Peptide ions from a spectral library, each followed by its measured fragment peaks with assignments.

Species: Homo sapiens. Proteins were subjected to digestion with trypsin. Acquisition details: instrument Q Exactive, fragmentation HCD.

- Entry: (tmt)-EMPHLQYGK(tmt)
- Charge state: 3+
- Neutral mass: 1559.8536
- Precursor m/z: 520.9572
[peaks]
120.08 / 8
136.08 / 8 immonium Y
149.04 / 4
158.09 / 4
159.09 / 3
167.06 / 12
175.12 / 28
176.16 / 3
186.15 / 4
188.16 / 6
207.12 / 7 internal PH-CO
225.04 / 3
230.17 / 74 whole tag
231.63 / 5
235.12 / 4 internal PH
242.15 / 5 internal LQ
247.11 / 5
248.18 / 29
299.06 / 27
301.06 / 28
315.22 / 5
331.22 / 8 a1
340.69 / 8
344.98 / 5
346.97 / 9
348.69 / 67
353.71 / 5
359.21 / 39 b1
361.03 / 4
362.69 / 42 b4^2
365.24 / 5
376.28 / 31 y1
400.27 / 5
402.25 / 3
417.03 / 3
427.74 / 4
433.30 / 46 y2
459.31 / 11
462.26 / 10 a2
483.26 / 5 b6^2
489.25 / 4
490.25 / 100 b2
502.30 / 12
504.33 / 3
523.31 / 4
539.30 / 22
587.31 / 29 b3
596.36 / 42 y3
600.35 / 3
638.37 / 8
679.88 / 4
696.37 / 14 a4
703.39 / 3
706.40 / 4 y4-H2O
707.39 / 21 y4-NH3
714.38 / 5
724.36 / 20 b4
724.42 / 16 y4
811.43 / 5
837.51 / 6 y5
866.48 / 5
882.47 / 6
883.47 / 11
885.48 / 7
Estimated probability: 99%

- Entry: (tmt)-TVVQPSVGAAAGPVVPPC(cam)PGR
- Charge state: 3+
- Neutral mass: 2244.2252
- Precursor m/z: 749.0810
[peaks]
155.08 / 8 internal GP
157.10 / 4 internal VG
167.08 / 8 internal PS-H2O
169.13 / 18 internal PV-CO
175.12 / 7 y1
185.09 / 5 internal PS
197.13 / 14 internal PV
200.10 / 3 internal GAA
226.12 / 3 internal QP
226.15 / 4
230.17 / 11 whole tag
248.18 / 10
254.15 / 10 internal GPV
258.09 / 4 internal PC(cam)
266.15 / 5
293.64 / 4 y5^2
312.17 / 5 y3-NH3
329.19 / 10 y3
329.21 / 11
331.22 / 8 b1
341.18 / 9 internal PSVG
342.17 / 18 y6^2
355.14 / 8 internal PPC(cam)
376.28 / 4
377.74 / 4
402.29 / 3 a2
412.25 / 8
421.25 / 6
430.29 / 25 b2
447.78 / 7
461.78 / 11
483.26 / 5 internal PSVGAA
489.22 / 3 y4
490.29 / 3
499.30 / 24
501.36 / 4 a3
526.24 / 4
527.23 / 7
529.35 / 45 b3
546.38 / 6
586.28 / 16 y5
623.30 / 10
629.42 / 8 a4
656.41 / 5
657.41 / 100 b4
666.30 / 17 y6-NH3
683.33 / 78 y6
782.40 / 12 y7
823.49 / 14 b6-H2O
841.50 / 15 b6
881.47 / 4 y8
922.56 / 3 b7-H2O
940.56 / 6 b7
978.52 / 37 y9
997.59 / 6 b8
1035.54 / 32 y10
1043.59 / 4
1068.62 / 7 b9
1106.58 / 15 y11
1139.66 / 5 b10
1177.62 / 4 y12
1210.70 / 4 b11
1267.72 / 6 b12
1305.67 / 6 y14
Estimated probability: 99%

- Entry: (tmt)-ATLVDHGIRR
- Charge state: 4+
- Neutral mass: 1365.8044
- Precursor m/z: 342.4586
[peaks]
143.12 / 3
157.11 / 3 y1-H2O
158.09 / 3 y1-NH3
175.12 / 39 y1
181.13 / 4
188.16 / 4
195.09 / 7 internal HG
201.14 / 3
213.47 / 2 y5^3
221.17 / 2
225.10 / 8 internal DH-CO
230.17 / 38 whole tag
235.08 / 4
236.07 / 5
241.65 / 2
248.18 / 15
251.17 / 7 y4^2
253.09 / 16 internal DH
254.16 / 3
273.21 / 22 a1
289.68 / 8
292.11 / 2
292.70 / 4
297.17 / 3
298.68 / 3
301.21 / 62 b1
310.11 / 5 internal DHG
310.69 / 6
311.18 / 22 y5-NH3^2
319.70 / 100 y5^2
327.21 / 4 internal GIR
329.23 / 16
337.70 / 3
345.22 / 5
358.23 / 20
358.26 / 4
359.69 / 3
368.20 / 7 y6-H2O^2
368.70 / 7 y6-NH3^2
374.26 / 25 a2
376.28 / 11
377.21 / 13 y6^2
384.24 / 18 b2-H2O
389.72 / 5
401.25 / 3
402.25 / 92 b2
406.26 / 2
409.23 / 4
417.74 / 7 y7-H2O^2
423.28 / 2
426.74 / 15 y7^2
427.28 / 3 y3-NH3
441.29 / 8
443.32 / 2
459.30 / 3
464.27 / 5 internal HGIR
469.33 / 3
471.31 / 5
482.28 / 9
484.30 / 29 y4-NH3
487.34 / 12 a3
497.33 / 7 b3-H2O
501.33 / 10 y4
515.34 / 24 b3
Estimated probability: 99%